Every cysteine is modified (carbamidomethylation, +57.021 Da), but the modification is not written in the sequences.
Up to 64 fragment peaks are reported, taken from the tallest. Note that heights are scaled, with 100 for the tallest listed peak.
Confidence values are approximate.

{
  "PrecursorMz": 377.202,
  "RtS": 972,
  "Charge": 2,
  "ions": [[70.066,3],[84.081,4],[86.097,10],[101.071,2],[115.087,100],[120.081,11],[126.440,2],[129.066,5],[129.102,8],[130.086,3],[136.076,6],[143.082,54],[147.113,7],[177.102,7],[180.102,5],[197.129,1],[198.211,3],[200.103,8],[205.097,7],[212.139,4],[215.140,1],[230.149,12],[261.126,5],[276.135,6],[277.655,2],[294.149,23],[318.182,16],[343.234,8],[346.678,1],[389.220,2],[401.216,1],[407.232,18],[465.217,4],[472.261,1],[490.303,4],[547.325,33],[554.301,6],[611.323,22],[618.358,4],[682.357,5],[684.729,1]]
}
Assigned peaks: 147.11 y(1), 294.15 y(2), 407.23 y(3), 554.30 y(4), 277.66 y(4)^2, 611.32 y(5), 682.36 y(6), 143.08 b(2), 200.10 b(3), 129.10 y(1)-H2O, 130.09 y(1)-NH3, 230.15 y(2)-CH4SO, 276.14 y(2)-H2O, 343.23 y(3)-CH4SO, 389.22 y(3)-H2O, 490.30 y(4)-CH4SO, 547.33 y(5)-CH4SO, 618.36 y(6)-CH4SO, 115.09 a(2), 101.07 int AG-CO, 129.07 int AG, 177.10 int GF-CO, 205.10 int GF, 261.13 int LM(ox), 318.18 int GFL, 465.22 int GFLM(ox), 84.08 Imm-K-NH3, 86.10 Imm-L/I, 120.08 Imm-F
Leading candidate: AAGFLM(ox)K
Est. probability: 99%
Modifications: oxidation on M6
Formula: C34H56N8O9S
Calculated monoisotopic mass: 752.3891 Da
Bond coverage: 6 of 6
Species: Sordaria macrospora
Observed mass: 752.389 Da
Order not shown by the fragments: none

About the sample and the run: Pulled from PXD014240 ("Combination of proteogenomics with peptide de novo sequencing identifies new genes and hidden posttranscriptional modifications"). Derived from Sordaria macrospora. The sample: strain: R19027 (wild type); genotype: wild type; genome: PRJNA391581; material: mycelium; time: 7 days; medium: BMM liquid medium; method: trypsin digestion, pH 8. The proteins underwent trypsin digestion.